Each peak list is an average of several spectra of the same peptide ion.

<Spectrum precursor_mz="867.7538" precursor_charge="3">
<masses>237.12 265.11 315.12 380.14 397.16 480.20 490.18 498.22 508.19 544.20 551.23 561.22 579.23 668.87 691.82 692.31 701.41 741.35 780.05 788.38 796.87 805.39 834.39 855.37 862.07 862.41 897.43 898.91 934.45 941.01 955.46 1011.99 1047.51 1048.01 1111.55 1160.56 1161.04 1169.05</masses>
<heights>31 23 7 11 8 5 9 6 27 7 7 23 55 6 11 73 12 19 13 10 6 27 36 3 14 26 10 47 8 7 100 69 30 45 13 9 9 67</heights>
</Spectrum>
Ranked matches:
#1 TYDQAILEWVEEIGGHEQLNEK (0.90)
PTMs: none; Calculated monoisotopic mass: 2600.2395 Da; Cleavages seen: 10 of 21; Order not fixed by the main ion series: T1-Y2, E11-G15, H16-K22
Assigned peaks: 237.12 is a2, 265.11 is b2, 380.14 is b3, 480.20 is a4, 490.18 is b4-H2O, 508.19 is b4, 551.23 is a5, 561.22 is b5-H2O, 579.23 is b5, 691.82 is y12^2, 692.31 is b6, 741.35 is y13^2, 788.38 is b7-NH3, 805.39 is b7, 834.39 is y14^2, 862.07 is precursor-NH3^3, 862.41 is precursor-NH3^3+i, 897.43 is y7, 898.91 is y15^2, 934.45 is b8, 955.46 is y16^2, 1011.99 is y17^2, 1047.51 is y18^2, 1048.01 is y18^2+i, 1111.55 is y19^2, 1169.05 is y20^2

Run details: This one is from Zea mays. Frag. method: CID.